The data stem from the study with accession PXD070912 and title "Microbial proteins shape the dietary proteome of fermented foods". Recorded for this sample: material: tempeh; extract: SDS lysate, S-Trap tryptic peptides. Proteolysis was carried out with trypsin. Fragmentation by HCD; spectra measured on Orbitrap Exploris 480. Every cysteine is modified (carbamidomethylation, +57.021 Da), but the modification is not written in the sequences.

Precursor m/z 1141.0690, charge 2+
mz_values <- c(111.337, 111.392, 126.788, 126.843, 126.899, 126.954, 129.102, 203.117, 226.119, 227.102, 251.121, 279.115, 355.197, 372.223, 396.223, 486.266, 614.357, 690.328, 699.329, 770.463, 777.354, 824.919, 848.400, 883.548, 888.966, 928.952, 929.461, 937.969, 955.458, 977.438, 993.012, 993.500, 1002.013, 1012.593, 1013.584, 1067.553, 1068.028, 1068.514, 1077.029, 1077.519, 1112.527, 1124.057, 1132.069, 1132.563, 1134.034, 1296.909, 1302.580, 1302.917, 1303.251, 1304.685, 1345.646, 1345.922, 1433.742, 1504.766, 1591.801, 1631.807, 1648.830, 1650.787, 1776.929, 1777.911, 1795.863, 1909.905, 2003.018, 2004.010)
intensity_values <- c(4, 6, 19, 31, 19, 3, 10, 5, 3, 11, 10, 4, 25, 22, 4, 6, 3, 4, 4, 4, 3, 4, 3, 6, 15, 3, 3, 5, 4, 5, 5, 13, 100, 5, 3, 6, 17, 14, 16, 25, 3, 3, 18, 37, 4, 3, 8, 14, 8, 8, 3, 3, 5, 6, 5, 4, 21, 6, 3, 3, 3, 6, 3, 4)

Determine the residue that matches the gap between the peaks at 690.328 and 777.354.
Difference 87.026, in line with serine (S) (residue mass 87.032).

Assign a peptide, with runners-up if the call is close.
#1 FMPEKGSAEYEELRKNPQK - almost certain

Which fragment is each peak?
y1-H2O	129.10
PQ internal	226.12
PE internal	227.10
a2	251.12
b2	279.12
y3-NH3	355.20
y3	372.22
y4	486.27
y5	614.36
b6	690.33
y6	770.46
b7	777.35
y14++	824.92
b8	848.40
y7	883.55
y15++	888.97
b16++	955.46
b9	977.44
y17-H2O++	993.01
y17-NH3++	993.50
y17++	1002.01
y8	1012.59
b18++	1068.03
precursor-H2O++	1132.07
precursor-NH3++	1132.56
y10	1304.69
y11	1433.74
y12	1504.77
y13	1591.80
y14-NH3	1631.81
y14	1648.83
y15	1776.93
b15	1795.86
b16	1909.91
y17	2003.02
y17 isotope	2004.01